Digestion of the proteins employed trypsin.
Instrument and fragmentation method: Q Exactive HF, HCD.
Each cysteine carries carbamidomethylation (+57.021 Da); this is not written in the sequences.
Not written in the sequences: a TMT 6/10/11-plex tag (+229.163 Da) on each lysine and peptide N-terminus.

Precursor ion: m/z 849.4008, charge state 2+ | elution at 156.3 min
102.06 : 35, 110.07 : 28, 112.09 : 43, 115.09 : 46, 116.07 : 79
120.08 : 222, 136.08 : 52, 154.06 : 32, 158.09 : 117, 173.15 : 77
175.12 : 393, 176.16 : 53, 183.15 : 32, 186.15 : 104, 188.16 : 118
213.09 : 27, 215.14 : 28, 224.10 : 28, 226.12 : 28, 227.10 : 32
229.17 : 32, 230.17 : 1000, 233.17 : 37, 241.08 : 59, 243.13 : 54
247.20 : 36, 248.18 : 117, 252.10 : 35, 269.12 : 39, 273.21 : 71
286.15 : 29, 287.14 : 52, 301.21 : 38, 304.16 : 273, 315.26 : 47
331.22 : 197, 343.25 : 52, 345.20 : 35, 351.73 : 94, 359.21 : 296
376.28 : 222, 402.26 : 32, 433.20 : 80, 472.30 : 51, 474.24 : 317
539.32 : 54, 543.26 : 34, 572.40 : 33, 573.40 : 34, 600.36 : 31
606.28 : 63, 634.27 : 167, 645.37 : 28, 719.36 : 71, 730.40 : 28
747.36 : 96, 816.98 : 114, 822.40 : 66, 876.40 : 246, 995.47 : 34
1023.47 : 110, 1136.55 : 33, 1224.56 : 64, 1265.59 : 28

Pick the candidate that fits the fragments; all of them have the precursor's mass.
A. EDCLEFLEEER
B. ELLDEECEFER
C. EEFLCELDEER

EDCLEFLEEER, listed as A. The matched b and y ions number 13 for A, 4 for B and 5 for C.

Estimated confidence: almost certain
Explained peaks: 230.17 [tag ion], 175.12 [y1], 474.24 [b2], 359.21 [b1], 304.16 [y2], 876.40 [b5], 120.08 [F immonium], 331.22 [a1], 634.27 [b3], 158.09 [y1-NH3], 1023.47 [b6], 747.36 [b4], 433.20 [y3], 719.36 [a4], 822.40 [y6], 1224.56 [y9], 606.28 [a3], 243.13 [int(LE)], 287.14 [y2-NH3], 112.09 [R-NH3 immonium], 102.06 [E immonium], 995.47 [a6], 1136.55 [b7], 286.15 [y2-H2O], 1265.59 [b8], 215.14 [int(LE-CO)]